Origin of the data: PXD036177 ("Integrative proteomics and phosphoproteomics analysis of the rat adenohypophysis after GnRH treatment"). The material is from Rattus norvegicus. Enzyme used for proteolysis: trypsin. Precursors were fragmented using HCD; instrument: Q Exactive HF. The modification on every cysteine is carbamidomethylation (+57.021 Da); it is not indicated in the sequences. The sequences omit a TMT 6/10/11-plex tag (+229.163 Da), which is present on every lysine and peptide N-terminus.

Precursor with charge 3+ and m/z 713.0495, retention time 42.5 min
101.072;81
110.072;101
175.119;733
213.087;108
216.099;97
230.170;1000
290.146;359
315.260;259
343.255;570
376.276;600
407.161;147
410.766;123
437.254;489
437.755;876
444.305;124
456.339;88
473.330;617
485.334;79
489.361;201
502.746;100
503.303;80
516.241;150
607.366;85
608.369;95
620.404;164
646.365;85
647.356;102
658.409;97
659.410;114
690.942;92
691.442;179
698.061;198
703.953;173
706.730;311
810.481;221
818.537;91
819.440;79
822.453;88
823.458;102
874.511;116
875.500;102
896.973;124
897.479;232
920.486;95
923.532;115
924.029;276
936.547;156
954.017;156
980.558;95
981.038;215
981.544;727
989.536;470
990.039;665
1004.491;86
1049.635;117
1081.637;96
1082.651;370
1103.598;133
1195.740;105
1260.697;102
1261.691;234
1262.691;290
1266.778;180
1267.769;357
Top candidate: ILCNNCVSQQAFPK (confident, 99%)
Mods: only the fixed ones; Formula: C87[13C]8H155N23[15N]2O26S2; Theoretical neutral mass: 2136.1226 Da; Precursor error: +1.9 ppm; Intensity explained: 25%; Cleavages seen: 8 of 13; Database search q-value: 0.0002; Protein match: Four and a half LIM domains protein 1 (Fhl4, Q4FZR8); Organism: Rattus norvegicus; Observed mass: 2136.127 Da
Marked peaks:
ion	m/z
immonium Q	101.072
whole tag	230.170
a1	315.260
b1	343.255
y1	376.276
b2	456.339
y2	473.330
y3	620.404
y9^2	647.356
y4	691.442
b6	1004.491